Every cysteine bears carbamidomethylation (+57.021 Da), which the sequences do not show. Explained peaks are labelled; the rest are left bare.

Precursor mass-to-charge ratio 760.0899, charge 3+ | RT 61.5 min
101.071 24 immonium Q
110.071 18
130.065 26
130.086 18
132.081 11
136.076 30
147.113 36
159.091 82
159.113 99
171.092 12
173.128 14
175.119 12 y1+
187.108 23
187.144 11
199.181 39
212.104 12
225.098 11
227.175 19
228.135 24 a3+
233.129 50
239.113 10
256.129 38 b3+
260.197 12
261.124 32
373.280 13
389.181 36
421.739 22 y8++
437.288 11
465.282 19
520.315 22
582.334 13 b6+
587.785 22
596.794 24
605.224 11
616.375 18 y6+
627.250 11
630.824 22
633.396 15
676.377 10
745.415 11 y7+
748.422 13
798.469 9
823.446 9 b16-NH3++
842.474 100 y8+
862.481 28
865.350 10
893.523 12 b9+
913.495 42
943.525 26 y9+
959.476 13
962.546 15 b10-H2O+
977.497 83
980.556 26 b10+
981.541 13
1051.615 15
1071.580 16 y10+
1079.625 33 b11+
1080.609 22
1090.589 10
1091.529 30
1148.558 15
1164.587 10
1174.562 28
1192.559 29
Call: (+27.99)-GAVLGRPTLSVQQTPEGSLLAR - 50%

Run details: The study covers Mus musculus and Rattus norvegicus. Brain or neuron membrane fractions solubilized in CL-91, affinity-purified, run briefly on SDS-PAGE, lanes cut in two sections, in-gel trypsin digest; nanoLC C18, acetic acid/acetonitrile gradient, Orbitrap Elite (CID top10) or Q Exactive HF-X (HCD top25), positive mode. Sample details: genotype: T178B knockdown (shRNA); treatment: affinity purification with anti-PTPRS; method: Q Exactive HF-X, HCD top25. Proteolytic enzyme: trypsin.